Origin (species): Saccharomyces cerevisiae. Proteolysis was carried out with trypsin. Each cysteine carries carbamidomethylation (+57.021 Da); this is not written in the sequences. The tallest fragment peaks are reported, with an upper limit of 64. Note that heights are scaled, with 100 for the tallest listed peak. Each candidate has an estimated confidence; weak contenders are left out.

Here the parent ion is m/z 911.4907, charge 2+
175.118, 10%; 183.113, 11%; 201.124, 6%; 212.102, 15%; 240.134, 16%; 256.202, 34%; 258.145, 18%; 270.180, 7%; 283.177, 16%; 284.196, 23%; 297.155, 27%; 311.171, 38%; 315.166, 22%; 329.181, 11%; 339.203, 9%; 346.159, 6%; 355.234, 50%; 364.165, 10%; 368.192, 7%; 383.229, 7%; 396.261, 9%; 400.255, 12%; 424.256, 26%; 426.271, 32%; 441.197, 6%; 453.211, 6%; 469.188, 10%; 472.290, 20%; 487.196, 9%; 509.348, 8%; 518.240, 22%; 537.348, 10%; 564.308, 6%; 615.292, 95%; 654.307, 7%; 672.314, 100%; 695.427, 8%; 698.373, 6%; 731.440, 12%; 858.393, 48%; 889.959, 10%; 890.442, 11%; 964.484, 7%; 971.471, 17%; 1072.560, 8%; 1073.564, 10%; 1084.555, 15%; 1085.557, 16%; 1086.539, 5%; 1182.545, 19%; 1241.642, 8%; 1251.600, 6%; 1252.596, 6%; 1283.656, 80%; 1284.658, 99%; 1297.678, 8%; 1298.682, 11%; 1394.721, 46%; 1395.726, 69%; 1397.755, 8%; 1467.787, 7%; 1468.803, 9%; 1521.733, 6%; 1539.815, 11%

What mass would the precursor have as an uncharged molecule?
By the relation M = (m/z − 1.00728) × 2, M is 1820.967 Da.

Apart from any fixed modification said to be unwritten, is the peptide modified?
No modifications to list.

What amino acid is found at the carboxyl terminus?
K = lysine.

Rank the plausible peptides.
VGISAPGGVLLWGPPGCGK - 99%

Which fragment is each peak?
364.165	y3 +CGK
518.240	y5 +PG
615.292	y6 +P
672.314	y7 +G
858.393	y8 +W
971.471	y9 +L
1084.555	y10 +L
1297.678	y13 +GGV
1394.721	y14 +P
270.180	b3 +VGI
339.203	b4-H2O
564.308	b7-H2O
212.102	int. PGG
240.134	int. GIS-H2O
258.145	int. GIS
311.171	int. PGGV
329.181	int. GISA
424.256	int. PGGVL
469.188	int. PPGCG
1085.557	y10 13C
1298.682	y13 13C
1395.726	y14 13C

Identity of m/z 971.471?
The annotation at m/z 971.471 is y9, which stands for the last 9 residues (LWGPPGCGK), charge 1+.

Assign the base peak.
The signal at m/z 672.314 corresponds to y7, namely the last 7 residues (GPPGCGK), charge 1+.

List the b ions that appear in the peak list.
b3.

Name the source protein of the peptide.
Ribosome biogenesis ATPase RIX7 (RIX7, Q07844), residues 562 to 580.